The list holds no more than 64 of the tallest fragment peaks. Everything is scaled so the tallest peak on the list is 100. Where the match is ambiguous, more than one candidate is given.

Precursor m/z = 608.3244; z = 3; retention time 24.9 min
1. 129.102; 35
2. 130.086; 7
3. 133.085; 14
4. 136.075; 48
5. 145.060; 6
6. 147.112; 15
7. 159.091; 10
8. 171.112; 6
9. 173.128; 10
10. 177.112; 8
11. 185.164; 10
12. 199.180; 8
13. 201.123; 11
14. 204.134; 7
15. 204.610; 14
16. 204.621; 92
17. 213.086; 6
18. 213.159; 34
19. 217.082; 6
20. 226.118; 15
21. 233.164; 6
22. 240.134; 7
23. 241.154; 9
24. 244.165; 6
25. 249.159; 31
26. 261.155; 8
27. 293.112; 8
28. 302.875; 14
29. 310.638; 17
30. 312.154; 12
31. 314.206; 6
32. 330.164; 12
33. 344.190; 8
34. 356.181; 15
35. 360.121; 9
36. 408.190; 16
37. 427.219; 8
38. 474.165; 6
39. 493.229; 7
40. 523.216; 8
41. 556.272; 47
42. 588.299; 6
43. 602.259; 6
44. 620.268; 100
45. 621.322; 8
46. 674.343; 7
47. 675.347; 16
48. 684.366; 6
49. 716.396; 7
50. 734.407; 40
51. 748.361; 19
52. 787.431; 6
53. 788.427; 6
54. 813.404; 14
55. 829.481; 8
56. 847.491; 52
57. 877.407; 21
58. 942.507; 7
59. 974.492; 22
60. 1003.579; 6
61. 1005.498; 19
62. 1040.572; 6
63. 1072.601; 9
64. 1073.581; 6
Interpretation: KLYESLLVGSLPDM[Oxidation]NK
Estimated confidence: 0.99
Close rivals: -
Calculated monoisotopic mass: 1821.9546 Da
Precursor error: -1.8 ppm
Intensity explained: 53%
Bond coverage: 10 of 15
Source protein: Glycogen [starch] synthase, muscle (Gys1, Q9Z1E4)
Position in protein: 403-418
Taxon: Mus musculus
Neutral mass: 1821.951 Da
Explained peaks: y1-H2O (129.102), y1-NH3 (130.086), imm. Y (136.075), y1 (147.112), y2 (261.155), y5 2+ (310.638), internal ESL-H2O (312.154), internal SLL (314.206), internal ESL (330.164), y3-CH4SO (344.190), internal PDM[Oxidation] (360.121), y3 (408.190), internal PDM[Oxidation]N (474.165), internal LYES (493.229), y4 (523.216), y5-CH4SO (556.272), y5-H2O (602.259), y5 (620.268), b5 (621.322), b6-H2O (716.396), b6 (734.407), y8-CH4SO (813.404), b7-H2O (829.481), b7 (847.491), y8 (877.407), b9 (1003.579), b10-H2O (1072.601), b10-NH3 (1073.581)

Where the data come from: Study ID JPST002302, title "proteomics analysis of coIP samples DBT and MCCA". Sample origin: Mus musculus. Sample conditions: genotype: wild type; treatment: anti-DBT antibody pull-down. For digestion, trypsin was used. How were the spectra acquired? On Q Exactive, using HCD.